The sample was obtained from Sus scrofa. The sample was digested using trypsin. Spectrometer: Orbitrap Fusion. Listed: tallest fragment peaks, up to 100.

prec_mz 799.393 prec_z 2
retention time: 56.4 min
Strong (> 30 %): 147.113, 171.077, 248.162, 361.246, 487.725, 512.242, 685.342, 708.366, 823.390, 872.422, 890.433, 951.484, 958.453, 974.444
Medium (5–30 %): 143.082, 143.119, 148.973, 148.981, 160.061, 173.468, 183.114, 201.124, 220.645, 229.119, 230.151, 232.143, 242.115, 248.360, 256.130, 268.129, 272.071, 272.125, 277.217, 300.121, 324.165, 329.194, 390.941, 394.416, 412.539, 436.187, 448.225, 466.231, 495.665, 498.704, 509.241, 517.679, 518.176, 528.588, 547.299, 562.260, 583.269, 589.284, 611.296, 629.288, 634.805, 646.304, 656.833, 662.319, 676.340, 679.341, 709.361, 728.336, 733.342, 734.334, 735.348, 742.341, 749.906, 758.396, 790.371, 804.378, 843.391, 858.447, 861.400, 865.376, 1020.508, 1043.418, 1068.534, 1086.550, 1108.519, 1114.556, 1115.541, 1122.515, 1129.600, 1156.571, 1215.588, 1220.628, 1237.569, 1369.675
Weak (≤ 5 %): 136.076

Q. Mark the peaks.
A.
- 147.113: y1
- 248.162: y2
- 361.246: y3
- 512.242: y4
- 708.366: y6
- 823.390: y7
- 951.484: y8
- 1114.556: y9
- 1215.588: y10
- 656.833: y11++
- 1369.675: y12
- 685.342: y12++
- 229.119: b2
- 890.433: b8
- 1086.550: b10
- 230.151: y2-H2O
- 676.340: y12-H2O++
- 268.129: b3-H2O
- 466.231: b5-H2O
- 629.288: b6-H2O
- 872.422: b8-H2O
- 1068.534: b10-H2O
- 201.124: a2
- 256.130: int(GPT)
- 562.260: int(PVC(+47.98)LT)
- 136.076: imm(Y)

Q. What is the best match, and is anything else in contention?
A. EVGPTYKDPVC(+47.98)LTK
Est. probability: 90%

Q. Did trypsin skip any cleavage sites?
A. Yes: after K7 (1 in all).

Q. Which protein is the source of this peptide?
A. Ceruloplasmin (I3VKE6), residues 524 to 537; number of other genes with the same peptide: 2.